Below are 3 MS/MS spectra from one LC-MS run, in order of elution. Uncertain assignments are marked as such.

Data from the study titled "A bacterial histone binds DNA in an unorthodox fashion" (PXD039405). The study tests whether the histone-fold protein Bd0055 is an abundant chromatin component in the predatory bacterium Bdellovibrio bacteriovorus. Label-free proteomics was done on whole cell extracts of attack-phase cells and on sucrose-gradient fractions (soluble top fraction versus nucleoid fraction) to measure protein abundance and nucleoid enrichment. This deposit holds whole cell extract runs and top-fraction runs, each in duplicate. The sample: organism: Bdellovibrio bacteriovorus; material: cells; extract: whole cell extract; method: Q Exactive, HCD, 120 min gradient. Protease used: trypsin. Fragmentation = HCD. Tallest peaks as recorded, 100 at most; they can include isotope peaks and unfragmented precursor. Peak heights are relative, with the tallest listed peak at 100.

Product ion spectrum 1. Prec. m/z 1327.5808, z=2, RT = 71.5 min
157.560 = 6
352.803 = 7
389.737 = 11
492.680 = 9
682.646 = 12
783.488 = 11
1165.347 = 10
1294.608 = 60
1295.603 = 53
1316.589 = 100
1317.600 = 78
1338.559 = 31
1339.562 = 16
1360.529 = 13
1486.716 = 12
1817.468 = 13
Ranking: unassigned
Precursor neutral mass: 2653.147 Da

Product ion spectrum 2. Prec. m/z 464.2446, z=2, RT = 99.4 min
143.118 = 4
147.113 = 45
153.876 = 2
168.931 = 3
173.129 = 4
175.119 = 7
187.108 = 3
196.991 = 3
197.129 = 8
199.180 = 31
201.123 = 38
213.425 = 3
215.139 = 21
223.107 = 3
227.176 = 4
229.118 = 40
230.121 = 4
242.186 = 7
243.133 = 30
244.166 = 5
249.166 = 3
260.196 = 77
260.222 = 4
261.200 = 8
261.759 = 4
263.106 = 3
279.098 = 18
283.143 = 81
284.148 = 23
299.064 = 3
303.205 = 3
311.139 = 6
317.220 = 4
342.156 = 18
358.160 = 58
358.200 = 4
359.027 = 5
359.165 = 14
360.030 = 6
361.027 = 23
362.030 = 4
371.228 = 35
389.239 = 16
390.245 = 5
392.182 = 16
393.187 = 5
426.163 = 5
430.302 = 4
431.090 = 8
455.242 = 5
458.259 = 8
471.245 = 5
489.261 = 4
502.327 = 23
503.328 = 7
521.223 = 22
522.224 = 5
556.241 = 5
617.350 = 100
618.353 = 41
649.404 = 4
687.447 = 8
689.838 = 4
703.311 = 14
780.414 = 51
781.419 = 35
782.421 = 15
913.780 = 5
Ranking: no peptide assigned
Precursor neutral mass: 926.475 Da

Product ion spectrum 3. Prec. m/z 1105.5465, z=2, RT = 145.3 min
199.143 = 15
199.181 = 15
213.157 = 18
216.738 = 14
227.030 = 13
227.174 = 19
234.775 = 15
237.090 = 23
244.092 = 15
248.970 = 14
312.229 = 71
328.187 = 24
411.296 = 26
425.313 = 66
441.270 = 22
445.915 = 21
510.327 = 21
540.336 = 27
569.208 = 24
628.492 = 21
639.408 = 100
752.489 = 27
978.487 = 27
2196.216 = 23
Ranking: no peptide assigned
Precursor neutral mass: 2209.078 Da